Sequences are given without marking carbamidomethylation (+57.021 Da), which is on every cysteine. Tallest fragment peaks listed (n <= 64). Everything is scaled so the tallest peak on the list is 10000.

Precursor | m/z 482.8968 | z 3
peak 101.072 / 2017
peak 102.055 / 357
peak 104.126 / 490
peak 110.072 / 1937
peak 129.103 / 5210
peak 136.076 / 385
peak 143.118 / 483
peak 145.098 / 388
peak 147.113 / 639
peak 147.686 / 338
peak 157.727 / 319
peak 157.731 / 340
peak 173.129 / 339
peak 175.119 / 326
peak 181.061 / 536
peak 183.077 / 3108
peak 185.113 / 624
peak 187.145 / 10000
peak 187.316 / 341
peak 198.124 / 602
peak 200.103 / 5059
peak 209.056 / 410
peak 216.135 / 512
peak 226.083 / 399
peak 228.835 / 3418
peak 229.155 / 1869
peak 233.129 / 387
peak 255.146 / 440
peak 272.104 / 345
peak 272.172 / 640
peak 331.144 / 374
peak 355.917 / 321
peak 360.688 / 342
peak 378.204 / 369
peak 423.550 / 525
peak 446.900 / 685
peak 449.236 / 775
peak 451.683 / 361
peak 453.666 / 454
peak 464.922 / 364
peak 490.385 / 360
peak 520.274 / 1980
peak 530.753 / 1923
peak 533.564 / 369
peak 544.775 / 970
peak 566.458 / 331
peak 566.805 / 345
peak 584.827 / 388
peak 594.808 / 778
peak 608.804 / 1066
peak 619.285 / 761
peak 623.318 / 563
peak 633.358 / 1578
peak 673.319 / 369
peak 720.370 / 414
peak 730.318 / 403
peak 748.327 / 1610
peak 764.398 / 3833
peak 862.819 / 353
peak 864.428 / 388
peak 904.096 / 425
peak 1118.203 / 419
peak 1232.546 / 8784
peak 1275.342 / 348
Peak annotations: y1 (175.119); y2 (272.172); y9++ (530.753); y11 (1232.546); y12++ (673.319); y2-NH3 (255.146); a2 (187.145); Q immonium (101.072)
Proposed sequence: TIGDGTRDACQPR
Confidence: 90%
Other possibilities: none in contention
PTMs: only the fixed ones | Chemical formula: C56H95N21O22S | Error: +0.3 ppm | Explained intensity: 32% | Bond coverage: 5 of 12 | From protein: Processing of 1, ribonuclease P/MRP family, (S. cerevisiae) (Pop1, Q8K205) | Protein positions: 399-411

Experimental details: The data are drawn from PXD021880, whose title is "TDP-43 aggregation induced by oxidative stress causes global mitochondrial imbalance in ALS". The biological material was derived from Mus musculus. Proteolysis: trypsin. MS instrument: Q Exactive HF. The peak lists were processed by MaxQuant, which moves fragments of known charge to their 1+ m/z.